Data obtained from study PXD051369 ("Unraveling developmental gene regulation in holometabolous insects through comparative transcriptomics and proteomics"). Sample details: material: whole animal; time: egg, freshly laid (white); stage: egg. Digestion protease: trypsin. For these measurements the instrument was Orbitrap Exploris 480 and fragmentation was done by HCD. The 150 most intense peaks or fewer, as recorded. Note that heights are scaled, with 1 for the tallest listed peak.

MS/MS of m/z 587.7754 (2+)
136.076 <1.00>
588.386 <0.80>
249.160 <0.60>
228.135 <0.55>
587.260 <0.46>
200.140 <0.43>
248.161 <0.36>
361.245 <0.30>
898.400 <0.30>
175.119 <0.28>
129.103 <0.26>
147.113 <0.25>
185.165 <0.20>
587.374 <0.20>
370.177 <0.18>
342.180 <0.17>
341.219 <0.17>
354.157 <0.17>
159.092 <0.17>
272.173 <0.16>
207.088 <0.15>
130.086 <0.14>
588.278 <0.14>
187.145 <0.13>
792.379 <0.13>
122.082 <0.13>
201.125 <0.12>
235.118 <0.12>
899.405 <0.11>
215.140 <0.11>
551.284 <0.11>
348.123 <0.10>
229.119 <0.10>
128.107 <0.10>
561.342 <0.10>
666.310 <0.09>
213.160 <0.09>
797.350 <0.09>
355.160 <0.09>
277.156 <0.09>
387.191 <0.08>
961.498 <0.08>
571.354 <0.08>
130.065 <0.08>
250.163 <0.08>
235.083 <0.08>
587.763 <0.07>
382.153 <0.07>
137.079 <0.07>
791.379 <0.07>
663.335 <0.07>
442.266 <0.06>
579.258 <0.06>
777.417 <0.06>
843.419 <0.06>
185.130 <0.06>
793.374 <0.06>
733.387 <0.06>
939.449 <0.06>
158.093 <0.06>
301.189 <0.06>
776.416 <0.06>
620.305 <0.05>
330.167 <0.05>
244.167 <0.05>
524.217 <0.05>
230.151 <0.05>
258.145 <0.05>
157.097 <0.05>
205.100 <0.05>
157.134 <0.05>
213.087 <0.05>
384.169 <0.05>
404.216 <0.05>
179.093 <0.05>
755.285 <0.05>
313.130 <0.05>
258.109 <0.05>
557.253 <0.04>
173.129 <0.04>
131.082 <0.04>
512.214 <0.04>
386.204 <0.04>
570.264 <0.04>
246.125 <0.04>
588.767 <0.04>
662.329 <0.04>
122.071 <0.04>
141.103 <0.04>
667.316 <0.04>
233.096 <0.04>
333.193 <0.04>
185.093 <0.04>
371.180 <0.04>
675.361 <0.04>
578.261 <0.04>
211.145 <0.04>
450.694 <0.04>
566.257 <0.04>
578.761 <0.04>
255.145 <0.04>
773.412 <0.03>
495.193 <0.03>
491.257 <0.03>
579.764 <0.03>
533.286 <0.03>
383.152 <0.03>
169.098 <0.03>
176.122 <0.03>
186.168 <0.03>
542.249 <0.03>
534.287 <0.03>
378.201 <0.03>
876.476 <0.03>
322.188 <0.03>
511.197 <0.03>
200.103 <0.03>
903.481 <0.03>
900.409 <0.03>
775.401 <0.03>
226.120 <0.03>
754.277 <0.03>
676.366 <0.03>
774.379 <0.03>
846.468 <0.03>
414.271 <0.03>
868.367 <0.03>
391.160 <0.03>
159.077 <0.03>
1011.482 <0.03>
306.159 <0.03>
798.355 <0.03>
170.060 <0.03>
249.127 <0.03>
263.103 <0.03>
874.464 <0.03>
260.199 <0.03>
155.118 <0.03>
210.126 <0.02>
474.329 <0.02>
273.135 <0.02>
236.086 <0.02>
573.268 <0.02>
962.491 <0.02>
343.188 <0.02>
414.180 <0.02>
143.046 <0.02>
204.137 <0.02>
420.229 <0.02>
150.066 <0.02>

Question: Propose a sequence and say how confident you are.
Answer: YITMDFQEK
ID confidence: 99%

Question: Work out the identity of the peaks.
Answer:
y1-H2O 129.103
y1-NH3 130.086
immonium Y 136.076
immonium Y iso1 137.079
y1 147.113
a2 249.160
a2 iso1 250.163
y2-H2O 258.145
b2 277.156
int(TMD) 348.123
b3 378.201
y3-H2O 386.204
y3-NH3 387.191
int(DFQ) 391.160
y3 404.216
int(TMDF) 495.193
y4 551.284
prec-NH3++ 579.258
prec-NH3++ iso1 579.764
y5 666.310
y5 iso1 667.316
y6 797.350
y6 iso1 798.355
y7 898.400
y7 iso1 899.405
y7 iso2 900.409
y8 1011.482

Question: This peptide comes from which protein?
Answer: EndoU domain-containing protein (A0A8R2DNY0), residues 295 to 303 (not unique: other genes encoding it, 1).

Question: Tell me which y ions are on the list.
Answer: y1, y3, y4, y5, y6, y7 and y8.

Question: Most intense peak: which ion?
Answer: Ion immonium Y is the peak at m/z 136.076: the immonium ion of tyrosine.